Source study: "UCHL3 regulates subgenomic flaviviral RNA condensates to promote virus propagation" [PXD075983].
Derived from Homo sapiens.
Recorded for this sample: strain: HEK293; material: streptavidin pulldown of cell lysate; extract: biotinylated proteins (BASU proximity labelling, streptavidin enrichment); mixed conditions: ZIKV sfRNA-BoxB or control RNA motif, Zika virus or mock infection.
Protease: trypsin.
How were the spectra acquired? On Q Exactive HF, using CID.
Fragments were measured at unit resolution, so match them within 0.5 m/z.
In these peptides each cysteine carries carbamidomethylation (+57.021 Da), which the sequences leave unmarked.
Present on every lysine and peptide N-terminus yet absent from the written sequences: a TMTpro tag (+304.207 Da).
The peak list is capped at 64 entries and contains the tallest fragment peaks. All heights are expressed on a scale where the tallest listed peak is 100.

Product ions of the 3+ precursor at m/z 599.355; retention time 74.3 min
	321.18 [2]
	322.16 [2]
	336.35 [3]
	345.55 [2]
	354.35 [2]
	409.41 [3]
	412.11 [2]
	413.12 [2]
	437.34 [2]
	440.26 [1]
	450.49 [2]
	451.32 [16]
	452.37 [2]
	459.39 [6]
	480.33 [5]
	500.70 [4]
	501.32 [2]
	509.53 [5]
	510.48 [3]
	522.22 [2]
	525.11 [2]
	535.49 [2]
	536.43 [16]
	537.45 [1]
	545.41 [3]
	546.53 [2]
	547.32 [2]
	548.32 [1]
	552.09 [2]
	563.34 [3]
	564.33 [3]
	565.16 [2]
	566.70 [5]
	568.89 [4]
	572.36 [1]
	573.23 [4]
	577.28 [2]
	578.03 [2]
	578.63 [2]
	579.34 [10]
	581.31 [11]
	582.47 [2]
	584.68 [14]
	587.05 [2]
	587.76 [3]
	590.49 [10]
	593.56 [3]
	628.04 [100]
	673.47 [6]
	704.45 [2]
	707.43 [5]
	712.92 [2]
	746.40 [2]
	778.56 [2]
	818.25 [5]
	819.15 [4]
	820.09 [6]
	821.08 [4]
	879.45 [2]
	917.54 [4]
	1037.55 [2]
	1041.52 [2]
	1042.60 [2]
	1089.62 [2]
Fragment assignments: y(1) = 451.32; b(8)-H2O^2 = 536.43; y(2) = 579.34; b(10)^2 = 673.47; b(6)^2 = 459.39; y(3) = 707.43; b(3)-H2O = 573.23; b(6) = 917.54; b(8)^2 = 545.41; a(3) = 563.34; y(1)+i = 452.37; b(4) = 704.45; b(8) = 1089.62
Call: SQALNVTAQQK
Probability correct: 99%
Molecular formula: C65[13C]14H136N18[15N]4O24
Monoisotopic mass: 1795.0449 Da
Explained intensity: 24%
Cleavages seen: 5 of 10
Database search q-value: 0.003
Neutral mass: 1795.043 Da
Order not shown by the fragments: S1-L4, N5-V6, T7-A8